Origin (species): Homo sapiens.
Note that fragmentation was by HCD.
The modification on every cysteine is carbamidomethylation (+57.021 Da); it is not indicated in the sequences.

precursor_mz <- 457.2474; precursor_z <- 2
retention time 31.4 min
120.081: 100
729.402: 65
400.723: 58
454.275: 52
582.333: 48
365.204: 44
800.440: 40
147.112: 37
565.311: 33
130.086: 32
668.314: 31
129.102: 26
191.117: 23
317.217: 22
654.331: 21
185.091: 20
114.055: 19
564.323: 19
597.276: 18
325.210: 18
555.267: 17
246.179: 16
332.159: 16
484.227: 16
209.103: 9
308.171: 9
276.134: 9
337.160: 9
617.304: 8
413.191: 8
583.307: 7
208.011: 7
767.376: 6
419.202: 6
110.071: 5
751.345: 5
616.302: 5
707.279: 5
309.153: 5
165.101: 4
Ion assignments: y_1 +K 147.11; y_2 +V 246.18; y_3 +A 317.22; y_4 +H 454.28; y_5 +Q 582.33; y_6 +F 729.40; y_6 2+ 365.20; y_7 +A 800.44; y_7 2+ 400.72; b_1 +[Acetyl]-A 114.06; b_2 +A 185.09; b_3 +F 332.16; b_5 +QH 597.28; b_6 +A 668.31; b_7 +V 767.38; y_1-H2O 129.10; y_1-NH3 130.09; y_5-NH3 565.31; int HA 209.10; int FQ 276.13; int HAV 308.17; int QHA 337.16; int FQH 413.19; int AFQH 484.23; imm(H) 110.07; imm(F) 120.08
Rank 1: [Acetyl]-AAFQHAVK - 0.99
Modified residues: acetylation on the N-terminus
Chemical formula: C42H64N12O11
Calculated monoisotopic mass: 912.4818 Da
Precursor error: -1.6 ppm
Source protein: Lysophospholipase D GDPD1 (GDPD1, Q8N9F7)
Species: Homo sapiens